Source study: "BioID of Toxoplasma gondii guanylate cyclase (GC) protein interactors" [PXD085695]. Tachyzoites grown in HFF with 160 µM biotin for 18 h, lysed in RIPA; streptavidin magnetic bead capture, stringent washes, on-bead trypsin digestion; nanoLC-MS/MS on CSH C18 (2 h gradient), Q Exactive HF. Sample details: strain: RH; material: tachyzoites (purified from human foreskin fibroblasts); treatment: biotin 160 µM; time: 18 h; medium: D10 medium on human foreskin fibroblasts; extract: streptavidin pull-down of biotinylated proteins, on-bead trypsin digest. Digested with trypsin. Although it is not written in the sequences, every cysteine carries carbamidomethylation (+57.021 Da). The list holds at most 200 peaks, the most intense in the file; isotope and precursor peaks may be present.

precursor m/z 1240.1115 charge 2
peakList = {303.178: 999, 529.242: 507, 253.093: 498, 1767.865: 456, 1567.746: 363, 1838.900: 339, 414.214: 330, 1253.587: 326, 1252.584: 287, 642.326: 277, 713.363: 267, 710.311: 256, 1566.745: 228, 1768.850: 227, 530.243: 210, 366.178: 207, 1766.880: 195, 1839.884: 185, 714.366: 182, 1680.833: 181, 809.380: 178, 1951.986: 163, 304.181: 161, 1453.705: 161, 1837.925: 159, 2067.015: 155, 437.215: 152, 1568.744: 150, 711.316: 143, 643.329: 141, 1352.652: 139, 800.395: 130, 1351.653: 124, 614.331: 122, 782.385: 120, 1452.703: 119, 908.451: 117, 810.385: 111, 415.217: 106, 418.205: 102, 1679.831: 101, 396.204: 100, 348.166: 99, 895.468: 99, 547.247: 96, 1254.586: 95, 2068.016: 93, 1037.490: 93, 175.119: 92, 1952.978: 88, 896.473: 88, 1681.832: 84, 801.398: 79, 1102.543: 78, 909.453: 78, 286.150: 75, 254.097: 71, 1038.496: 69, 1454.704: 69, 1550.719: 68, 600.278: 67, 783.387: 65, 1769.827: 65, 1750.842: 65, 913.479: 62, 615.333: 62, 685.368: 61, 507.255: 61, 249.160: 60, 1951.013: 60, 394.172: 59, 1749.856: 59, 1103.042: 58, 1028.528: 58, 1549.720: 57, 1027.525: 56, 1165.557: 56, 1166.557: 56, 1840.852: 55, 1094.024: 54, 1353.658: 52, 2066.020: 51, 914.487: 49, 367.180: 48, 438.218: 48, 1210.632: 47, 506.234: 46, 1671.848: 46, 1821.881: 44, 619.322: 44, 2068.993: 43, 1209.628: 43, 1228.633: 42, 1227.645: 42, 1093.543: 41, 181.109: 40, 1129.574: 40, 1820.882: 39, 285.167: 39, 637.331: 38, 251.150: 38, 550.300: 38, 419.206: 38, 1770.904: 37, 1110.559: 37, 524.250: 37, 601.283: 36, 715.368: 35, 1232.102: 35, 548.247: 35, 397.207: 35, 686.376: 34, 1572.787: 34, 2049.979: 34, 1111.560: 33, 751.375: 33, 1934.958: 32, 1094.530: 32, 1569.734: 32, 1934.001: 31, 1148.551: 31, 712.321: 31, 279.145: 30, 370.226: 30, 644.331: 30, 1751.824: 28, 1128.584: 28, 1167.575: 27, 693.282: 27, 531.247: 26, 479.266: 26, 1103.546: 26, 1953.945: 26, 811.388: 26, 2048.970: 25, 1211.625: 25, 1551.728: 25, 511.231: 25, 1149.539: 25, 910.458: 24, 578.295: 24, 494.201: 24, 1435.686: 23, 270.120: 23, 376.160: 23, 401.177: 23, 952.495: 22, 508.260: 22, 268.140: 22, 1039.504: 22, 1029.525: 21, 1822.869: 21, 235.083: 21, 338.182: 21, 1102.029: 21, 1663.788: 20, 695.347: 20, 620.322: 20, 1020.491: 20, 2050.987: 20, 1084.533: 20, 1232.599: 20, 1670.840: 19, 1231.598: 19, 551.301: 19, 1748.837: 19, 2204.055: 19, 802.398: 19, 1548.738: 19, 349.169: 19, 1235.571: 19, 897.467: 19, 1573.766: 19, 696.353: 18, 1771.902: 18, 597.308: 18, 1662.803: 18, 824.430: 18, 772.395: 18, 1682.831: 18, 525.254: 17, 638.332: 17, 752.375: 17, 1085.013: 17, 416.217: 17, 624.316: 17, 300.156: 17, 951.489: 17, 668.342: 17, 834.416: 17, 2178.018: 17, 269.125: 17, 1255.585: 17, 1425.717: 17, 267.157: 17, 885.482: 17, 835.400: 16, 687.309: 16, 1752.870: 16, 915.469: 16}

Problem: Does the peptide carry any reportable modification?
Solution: The answer is no.

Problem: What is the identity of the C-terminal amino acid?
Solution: Arginine, R.

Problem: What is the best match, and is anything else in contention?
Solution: YIHDLASLNTVSQEVVYEDQR
Match confidence: 99%

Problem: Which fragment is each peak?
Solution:
y1: 175.119
a2: 249.160
int. IH: 251.150
int. HD: 253.093
int. HD isotope: 254.097
y2-H2O: 285.167
y2-NH3: 286.150
int. DLA: 300.156
y2: 303.178
y2 isotope: 304.181
int. IHD: 366.178
int. IHD isotope: 367.180
b3-H2O: 396.204
b3-H2O isotope: 397.207
y3-NH3: 401.177
b3: 414.214
b3 isotope: 415.217
int. SLNT: 416.217
y3: 418.205
y3 isotope: 419.206
int. HDLA: 437.215
int. HDLA isotope: 438.218
int. IHDL: 479.266
b4-H2O: 511.231
b4: 529.242
b4 isotope: 530.243
b4 2nd isotope: 531.247
y4: 547.247
y4 isotope: 548.247
a5: 614.331
a5 isotope: 615.333
b5-H2O: 624.316
b5: 642.326
b5 isotope: 643.329
b5 2nd isotope: 644.331
a6: 685.368
a6 isotope: 686.376
y5-NH3: 693.282
b6-H2O: 695.347
b6-H2O isotope: 696.353
y5: 710.311
y5 isotope: 711.316
y5 2nd isotope: 712.321
b6: 713.363
b6 isotope: 714.366
b6 2nd isotope: 715.368
b7-H2O: 782.385
b7-H2O isotope: 783.387
b7: 800.395
b7 isotope: 801.398
b7 2nd isotope: 802.398
y6: 809.380
y6 isotope: 810.385
y6 2nd isotope: 811.388
a8: 885.482
b8-H2O: 895.468
b8-H2O isotope: 896.473
y7: 908.451
y7 isotope: 909.453
y7 2nd isotope: 910.458
b8: 913.479
b8 isotope: 914.487
b9: 1027.525
b9 isotope: 1028.528
b9 2nd isotope: 1029.525
y8: 1037.490
y8 isotope: 1038.496
y8 2nd isotope: 1039.504
y19++: 1102.029
b10-H2O: 1110.559
b10-H2O isotope: 1111.560
y9: 1165.557
y9 isotope: 1166.557
b11-H2O: 1209.628
b11-H2O isotope: 1210.632
b11-H2O 2nd isotope: 1211.625
b11: 1227.645
p-NH3++: 1231.598
p-NH3++ isotope: 1232.102
p-NH3++ 2nd isotope: 1232.599
y10: 1252.584
y10 isotope: 1253.587
y10 2nd isotope: 1254.586
y10 3rd isotope: 1255.585
y11: 1351.653
y11 isotope: 1352.652
y11 2nd isotope: 1353.658
b13-NH3: 1425.717
y12-NH3: 1435.686
y12: 1452.703
y12 isotope: 1453.705
y12 2nd isotope: 1454.704
y13-H2O: 1548.738
y13-NH3: 1549.720
y13-NH3 isotope: 1550.719
y13-NH3 2nd isotope: 1551.728
y13: 1566.745
y13 isotope: 1567.746
y13 2nd isotope: 1568.744
y14-NH3: 1662.803
b15: 1670.840
y14: 1679.831
y14 isotope: 1680.833
y14 2nd isotope: 1681.832
y14 3rd isotope: 1682.831
y15-H2O: 1748.837
b16-NH3: 1752.870
y16-NH3: 1820.882
y16-NH3 isotope: 1821.881
y18-NH3: 2048.970
y18-NH3 isotope: 2049.979
y18-NH3 2nd isotope: 2050.987
y18: 2066.020